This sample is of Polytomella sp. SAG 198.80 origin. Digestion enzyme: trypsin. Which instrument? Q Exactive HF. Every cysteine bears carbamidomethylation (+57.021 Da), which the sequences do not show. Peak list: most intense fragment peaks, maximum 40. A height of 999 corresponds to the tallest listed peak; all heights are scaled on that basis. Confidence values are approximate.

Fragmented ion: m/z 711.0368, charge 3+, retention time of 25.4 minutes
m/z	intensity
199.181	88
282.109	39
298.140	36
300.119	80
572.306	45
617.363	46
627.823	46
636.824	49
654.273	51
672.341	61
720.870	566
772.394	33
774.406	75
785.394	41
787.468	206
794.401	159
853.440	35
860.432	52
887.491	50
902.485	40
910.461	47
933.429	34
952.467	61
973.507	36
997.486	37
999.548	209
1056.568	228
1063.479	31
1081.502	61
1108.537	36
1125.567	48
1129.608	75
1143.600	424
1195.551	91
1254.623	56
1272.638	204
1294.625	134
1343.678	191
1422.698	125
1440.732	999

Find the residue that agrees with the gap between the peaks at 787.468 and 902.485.
They sit 115.017 apart, and that matches aspartate (D) (residue mass 115.027).

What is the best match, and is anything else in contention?
- IIDTTFPAESGPDGLKENVK, confident

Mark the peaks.
a_2 at 199.181 | int. PAE at 298.140 | y_11^2+ at 572.306 | y_5 at 617.363 | y_12-H2O^2+ at 627.823 | y_12^2+ at 636.824 | y_13^2+ at 672.341 | y_14^2+ at 720.870 | y_15-H2O^2+ at 785.394 | y_7 at 787.468 | y_15^2+ at 794.401 | y_8 at 902.485 | y_9 at 999.548 | y_10 at 1056.568 | y_11 at 1143.600 | y_12-H2O at 1254.623 | y_12 at 1272.638 | y_13 at 1343.678 | y_14 at 1440.732